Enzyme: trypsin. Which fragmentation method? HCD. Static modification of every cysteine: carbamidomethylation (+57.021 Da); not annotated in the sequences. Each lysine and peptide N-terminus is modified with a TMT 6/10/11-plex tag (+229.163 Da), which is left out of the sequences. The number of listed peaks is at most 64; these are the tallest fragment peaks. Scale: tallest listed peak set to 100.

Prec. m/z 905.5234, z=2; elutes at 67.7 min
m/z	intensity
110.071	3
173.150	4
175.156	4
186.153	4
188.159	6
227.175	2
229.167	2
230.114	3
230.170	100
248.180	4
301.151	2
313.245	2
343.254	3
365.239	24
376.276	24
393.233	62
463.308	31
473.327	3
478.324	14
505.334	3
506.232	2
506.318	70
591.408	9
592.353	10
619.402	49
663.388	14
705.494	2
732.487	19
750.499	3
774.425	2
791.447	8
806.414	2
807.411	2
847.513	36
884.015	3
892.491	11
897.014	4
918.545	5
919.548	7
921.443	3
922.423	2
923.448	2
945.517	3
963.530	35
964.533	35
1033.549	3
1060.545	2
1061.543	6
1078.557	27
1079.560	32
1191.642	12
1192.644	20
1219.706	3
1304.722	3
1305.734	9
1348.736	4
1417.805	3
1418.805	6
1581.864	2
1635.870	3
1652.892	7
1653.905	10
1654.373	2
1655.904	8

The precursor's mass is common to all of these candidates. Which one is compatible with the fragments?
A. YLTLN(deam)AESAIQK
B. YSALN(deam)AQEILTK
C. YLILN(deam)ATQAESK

YLILN(deam)ATQAESK, choice C. Matched b and y fragment ions: 5 for A, 3 for B and 17 for C.

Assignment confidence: 0.99
Peaks accounted for:
ion	m/z
int(LI)	227.175
int(TQ)	230.114
intact tag	230.170
int(ATQ)	301.151
a1	365.239
y1	376.276
b1	393.233
y2	463.308
a2	478.324
b2	506.318
a3	591.408
y3	592.353
b3	619.402
y4	663.388
b4	732.487
y5-NH3	774.425
y5	791.447
b5	847.513
y6	892.491
precursor-NH3^2	897.014
b6	918.545
y7-H2O	945.517
y7	963.530
y7+i	964.533
y8-H2O	1060.545
y8	1078.557
y8+i	1079.560
y9	1191.642
y10	1304.722
y11	1417.805